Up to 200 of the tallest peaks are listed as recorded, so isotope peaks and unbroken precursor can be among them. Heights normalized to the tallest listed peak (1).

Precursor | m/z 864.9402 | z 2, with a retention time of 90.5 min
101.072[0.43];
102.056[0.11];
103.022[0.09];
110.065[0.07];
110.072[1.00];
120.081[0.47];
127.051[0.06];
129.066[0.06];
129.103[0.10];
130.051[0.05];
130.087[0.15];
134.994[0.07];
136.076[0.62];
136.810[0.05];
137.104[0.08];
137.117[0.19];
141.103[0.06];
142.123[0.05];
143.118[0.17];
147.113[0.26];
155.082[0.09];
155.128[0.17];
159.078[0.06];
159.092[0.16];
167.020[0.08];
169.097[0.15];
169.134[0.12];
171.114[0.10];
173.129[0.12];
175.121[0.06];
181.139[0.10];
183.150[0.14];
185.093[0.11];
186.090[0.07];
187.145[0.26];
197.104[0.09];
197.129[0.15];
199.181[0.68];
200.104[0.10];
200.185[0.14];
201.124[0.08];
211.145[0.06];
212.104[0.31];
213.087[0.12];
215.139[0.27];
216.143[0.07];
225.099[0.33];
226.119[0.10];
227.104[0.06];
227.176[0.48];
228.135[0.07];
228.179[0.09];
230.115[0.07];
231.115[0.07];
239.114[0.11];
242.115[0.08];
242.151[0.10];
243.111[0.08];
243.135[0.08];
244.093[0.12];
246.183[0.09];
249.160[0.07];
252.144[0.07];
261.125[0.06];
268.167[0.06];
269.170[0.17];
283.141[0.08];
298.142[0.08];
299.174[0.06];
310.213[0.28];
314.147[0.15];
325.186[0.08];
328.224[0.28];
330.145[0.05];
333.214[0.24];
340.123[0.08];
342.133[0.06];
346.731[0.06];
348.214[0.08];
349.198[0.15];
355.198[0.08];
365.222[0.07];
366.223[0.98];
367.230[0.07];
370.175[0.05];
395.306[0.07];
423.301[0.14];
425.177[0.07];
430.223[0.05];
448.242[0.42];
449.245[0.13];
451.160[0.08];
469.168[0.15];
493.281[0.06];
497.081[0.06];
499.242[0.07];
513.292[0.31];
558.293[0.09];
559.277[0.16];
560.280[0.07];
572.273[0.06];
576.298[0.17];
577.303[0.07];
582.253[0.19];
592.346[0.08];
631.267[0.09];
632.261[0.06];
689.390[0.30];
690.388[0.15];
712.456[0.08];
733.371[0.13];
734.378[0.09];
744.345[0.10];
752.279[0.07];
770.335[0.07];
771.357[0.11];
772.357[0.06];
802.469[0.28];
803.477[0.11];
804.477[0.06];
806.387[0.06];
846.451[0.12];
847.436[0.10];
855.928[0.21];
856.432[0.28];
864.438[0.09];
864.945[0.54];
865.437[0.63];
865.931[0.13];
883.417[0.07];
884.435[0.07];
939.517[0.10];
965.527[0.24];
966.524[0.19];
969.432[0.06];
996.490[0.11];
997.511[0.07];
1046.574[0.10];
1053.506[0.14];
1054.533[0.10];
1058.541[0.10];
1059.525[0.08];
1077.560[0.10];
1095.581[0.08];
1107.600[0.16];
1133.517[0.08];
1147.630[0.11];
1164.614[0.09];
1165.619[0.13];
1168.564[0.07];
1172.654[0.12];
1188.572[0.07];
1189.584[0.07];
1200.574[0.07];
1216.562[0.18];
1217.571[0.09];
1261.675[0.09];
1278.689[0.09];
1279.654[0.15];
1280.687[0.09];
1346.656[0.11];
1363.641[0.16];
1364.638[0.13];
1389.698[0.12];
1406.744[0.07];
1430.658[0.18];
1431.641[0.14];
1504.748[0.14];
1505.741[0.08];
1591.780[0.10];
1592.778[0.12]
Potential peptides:
#1 HSDELTSLLGYFPNK(+8.01) 99%
PTMs: a heavy SILAC label on K15
Chemical formula: C72[13C]6H117N17[15N]2O25
Monoisotopic mass: 1727.8610 Da
Mass error: +2.8 ppm
Intensity explained: 31%
Backbone bonds with an ion: 14 of 14
Taxon: Homo sapiens
Neutral mass: 1727.866 Da
Peak annotations: 102.06 imm(E), 110.07 imm(H), 120.08 imm(F), 136.08 imm(Y), 137.12 y1-H2O, 155.13 y1, 197.10 a2, 225.10 b2, 252.14 y2-NH3, 269.17 y2, 340.12 b3, 349.20 y3-NH3, 366.22 y3, 367.23 y3 13C, 451.16 b4-H2O, 469.17 b4, 513.29 y4, 582.25 b5, 733.37 y6, 734.38 y6 13C, 770.34 b7, 846.45 y7, 855.93 prec-H2O²⁺, 856.43 prec-NH3²⁺, 883.42 b8, 996.49 b9, 1046.57 y9, 1053.51 b10, 1147.63 y10, 1216.56 b11, 1217.57 b11 13C, 1363.64 b12, 1364.64 b12 13C, 1504.75 y13, 1505.74 y13 13C, 1591.78 y14, 1592.78 y14 13C

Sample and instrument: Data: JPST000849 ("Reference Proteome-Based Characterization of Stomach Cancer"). Biological source: Homo sapiens. Sample conditions: strain: SNU-16; material: cells; health: stomach cancer; fraction: fraction 6. The enzyme used for digestion was trypsin. The peptide ions were fragmented by HCD; the mass spectrometer was Q Exactive.